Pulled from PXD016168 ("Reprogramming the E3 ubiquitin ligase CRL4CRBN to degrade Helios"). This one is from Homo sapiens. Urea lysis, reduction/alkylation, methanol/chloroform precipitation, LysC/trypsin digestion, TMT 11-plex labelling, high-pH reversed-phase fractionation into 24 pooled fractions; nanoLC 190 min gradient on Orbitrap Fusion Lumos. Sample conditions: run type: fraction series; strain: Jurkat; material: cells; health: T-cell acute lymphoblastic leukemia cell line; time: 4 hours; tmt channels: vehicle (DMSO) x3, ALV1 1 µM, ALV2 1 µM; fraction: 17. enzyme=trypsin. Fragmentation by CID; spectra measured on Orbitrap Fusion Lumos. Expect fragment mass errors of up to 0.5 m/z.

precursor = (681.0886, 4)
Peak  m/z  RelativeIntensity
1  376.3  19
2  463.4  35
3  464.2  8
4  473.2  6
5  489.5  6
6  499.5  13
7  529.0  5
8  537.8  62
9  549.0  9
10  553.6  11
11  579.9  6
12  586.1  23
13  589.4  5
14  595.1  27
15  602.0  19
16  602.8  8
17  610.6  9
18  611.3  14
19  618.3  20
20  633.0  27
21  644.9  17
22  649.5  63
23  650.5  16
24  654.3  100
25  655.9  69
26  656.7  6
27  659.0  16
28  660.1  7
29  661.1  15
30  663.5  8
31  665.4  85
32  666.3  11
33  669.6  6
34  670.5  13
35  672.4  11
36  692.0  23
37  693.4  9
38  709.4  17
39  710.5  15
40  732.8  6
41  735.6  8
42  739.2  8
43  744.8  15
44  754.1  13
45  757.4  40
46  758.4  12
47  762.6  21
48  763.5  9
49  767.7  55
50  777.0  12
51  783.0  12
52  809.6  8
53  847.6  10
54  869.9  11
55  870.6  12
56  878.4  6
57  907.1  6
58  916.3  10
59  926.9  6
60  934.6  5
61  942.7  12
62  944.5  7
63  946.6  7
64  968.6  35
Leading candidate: [+229.1629]-M[+15.9949]APPDLPHWQDC[+57.0215]HELWSK[+229.1629], probability 99%
Formula: C117[13C]8H183N29[15N]2O33S2
Theoretical neutral mass: 2720.3245 Da
Protein's organism: Homo sapiens
Neutral mass: 2720.325 Da
Order taken from the database: M1-D5, P7-H8, W9-D11, H13-E14
Fragment annotation: y1+ = 376.3; y2+ = 463.4; y2+ M+1 = 464.2; y3+ = 649.5; y3+ M+1 = 650.5; b14+++ = 654.3; y13+++ = 655.9; b5+ = 757.4; b5+ M+1 = 758.4; y4+ = 762.6; y4+ M+1 = 763.5; b11++ = 767.7; y10++ = 809.6; b12++ = 847.6; b6+ = 870.6; b13-H2O++ = 907.1